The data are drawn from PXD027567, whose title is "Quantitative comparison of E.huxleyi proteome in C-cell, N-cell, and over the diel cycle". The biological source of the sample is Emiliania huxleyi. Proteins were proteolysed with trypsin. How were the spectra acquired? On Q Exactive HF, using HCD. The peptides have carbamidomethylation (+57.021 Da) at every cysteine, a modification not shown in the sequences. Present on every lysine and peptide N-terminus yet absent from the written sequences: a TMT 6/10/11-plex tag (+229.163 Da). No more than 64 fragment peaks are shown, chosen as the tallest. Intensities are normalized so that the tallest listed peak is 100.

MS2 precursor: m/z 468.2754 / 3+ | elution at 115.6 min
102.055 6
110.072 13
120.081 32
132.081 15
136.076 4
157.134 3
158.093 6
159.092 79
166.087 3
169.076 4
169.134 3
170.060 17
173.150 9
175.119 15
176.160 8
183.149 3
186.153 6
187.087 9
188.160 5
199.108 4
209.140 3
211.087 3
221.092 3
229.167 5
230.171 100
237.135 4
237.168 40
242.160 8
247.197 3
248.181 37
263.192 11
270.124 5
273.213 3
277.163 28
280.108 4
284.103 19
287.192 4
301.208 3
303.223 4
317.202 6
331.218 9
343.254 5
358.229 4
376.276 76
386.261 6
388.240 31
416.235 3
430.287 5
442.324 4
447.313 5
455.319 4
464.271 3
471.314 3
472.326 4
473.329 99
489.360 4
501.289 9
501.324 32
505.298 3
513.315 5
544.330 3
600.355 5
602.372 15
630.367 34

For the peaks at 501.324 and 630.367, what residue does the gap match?
The gap amounts to 129.043; the matching residue is glutamate (E) at residue mass 129.043.

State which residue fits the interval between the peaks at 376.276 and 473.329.
The residue mass of proline (P) is 97.053, which matches the gap of 97.053.

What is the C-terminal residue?
Lysine (K)

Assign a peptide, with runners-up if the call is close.
TGLEWNPK (0.95)

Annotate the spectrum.
tag ion at 230.171 | y2+ at 473.329 | Imm-W at 159.092 | y1+ at 376.276 | y2++ at 237.168 | b4+ at 630.367 | b3+ at 501.324 | b2+ at 388.240 | a4+ at 602.372 | b1+ at 331.218 | Imm-E at 102.055 | y2-H2O+ at 455.319 | a1+ at 303.223

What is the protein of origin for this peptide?
Adenylyl cyclase-associated protein (EMIHUDRAFT_466266, R1CZS5), residues 214 to 221.